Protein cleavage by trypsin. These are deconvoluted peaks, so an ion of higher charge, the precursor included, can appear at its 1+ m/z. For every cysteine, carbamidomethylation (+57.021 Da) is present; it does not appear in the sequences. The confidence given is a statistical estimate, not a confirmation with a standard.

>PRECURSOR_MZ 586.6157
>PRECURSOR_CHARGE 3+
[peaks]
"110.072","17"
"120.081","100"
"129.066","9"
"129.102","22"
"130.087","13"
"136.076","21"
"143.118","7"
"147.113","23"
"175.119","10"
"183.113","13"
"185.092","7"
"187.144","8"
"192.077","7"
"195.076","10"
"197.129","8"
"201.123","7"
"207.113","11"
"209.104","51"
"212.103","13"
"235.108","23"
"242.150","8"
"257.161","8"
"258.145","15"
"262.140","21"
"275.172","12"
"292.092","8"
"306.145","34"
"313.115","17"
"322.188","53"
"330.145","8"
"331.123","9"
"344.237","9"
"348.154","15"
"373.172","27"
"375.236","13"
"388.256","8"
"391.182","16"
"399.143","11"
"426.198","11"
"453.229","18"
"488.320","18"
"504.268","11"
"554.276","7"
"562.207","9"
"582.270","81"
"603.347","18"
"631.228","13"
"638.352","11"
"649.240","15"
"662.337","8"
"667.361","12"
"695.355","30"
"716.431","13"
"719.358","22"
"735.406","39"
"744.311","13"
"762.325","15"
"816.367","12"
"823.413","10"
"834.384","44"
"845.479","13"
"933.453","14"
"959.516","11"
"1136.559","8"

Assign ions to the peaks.
| m/z | ion |
|---|---|
| 120.081 | F immonium |
| 735.406 | y6 |
| 147.113 | y1 |
| 129.102 | y1-H2O |
| 136.076 | Y immonium |
| 110.072 | H immonium |
| 649.240 | b5 |
| 258.145 | y2-NH3 |
| 762.325 | b6 |
| 348.154 | int(PSY) |
| 130.087 | y1-NH3 |
| 744.311 | b6-H2O |
| 631.228 | b5-H2O |
| 275.172 | y2 |
| 399.143 | b3 |
| 638.352 | y5 |
| 562.207 | b4 |
| 257.161 | y2-H2O |
| 388.256 | y3 |
| 330.145 | int(PSY-H2O) |

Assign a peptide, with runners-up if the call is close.
M[Oxidation]NHYSLFNPSYIQK
ID confidence: 99%

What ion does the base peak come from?
For m/z 120.081, the assignment is F immonium: the immonium ion of phenylalanine.